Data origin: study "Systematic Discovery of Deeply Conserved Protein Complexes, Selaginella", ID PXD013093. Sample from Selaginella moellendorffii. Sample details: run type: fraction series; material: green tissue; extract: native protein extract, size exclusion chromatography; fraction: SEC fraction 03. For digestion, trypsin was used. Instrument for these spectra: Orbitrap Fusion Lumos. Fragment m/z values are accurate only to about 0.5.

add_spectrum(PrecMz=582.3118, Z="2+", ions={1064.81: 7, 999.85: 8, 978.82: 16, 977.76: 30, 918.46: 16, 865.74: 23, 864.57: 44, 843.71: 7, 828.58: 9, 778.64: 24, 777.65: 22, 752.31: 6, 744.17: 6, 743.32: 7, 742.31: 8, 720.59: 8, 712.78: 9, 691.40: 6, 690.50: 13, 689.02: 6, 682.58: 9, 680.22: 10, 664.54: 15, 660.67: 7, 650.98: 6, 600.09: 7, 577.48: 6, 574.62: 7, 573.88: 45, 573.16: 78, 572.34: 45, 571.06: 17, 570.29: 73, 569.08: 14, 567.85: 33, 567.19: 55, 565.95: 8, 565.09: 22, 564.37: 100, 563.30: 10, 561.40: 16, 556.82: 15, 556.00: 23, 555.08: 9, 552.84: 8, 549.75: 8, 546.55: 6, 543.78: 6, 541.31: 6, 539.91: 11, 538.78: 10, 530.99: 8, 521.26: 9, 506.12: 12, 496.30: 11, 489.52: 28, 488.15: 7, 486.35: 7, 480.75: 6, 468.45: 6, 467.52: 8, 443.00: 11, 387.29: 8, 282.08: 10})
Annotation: b4 = 387.29, y9^2 = 489.52, b6 = 561.40, precursor-H2O^2 = 573.16, y6 = 690.50, y6 13C = 691.40, y7 = 777.65, y8 = 864.57, y8 13C = 865.74, b9 = 918.46, y9 = 977.76, y9 13C = 978.82, y10 = 1064.81
Match: VSISSSIEDVK
Confidence: 99%
Calculated mass: 1162.6081 Da
Explained intensity: 28%
Backbone bonds with an ion: 7 of 10
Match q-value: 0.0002
Measured neutral mass: 1162.609 Da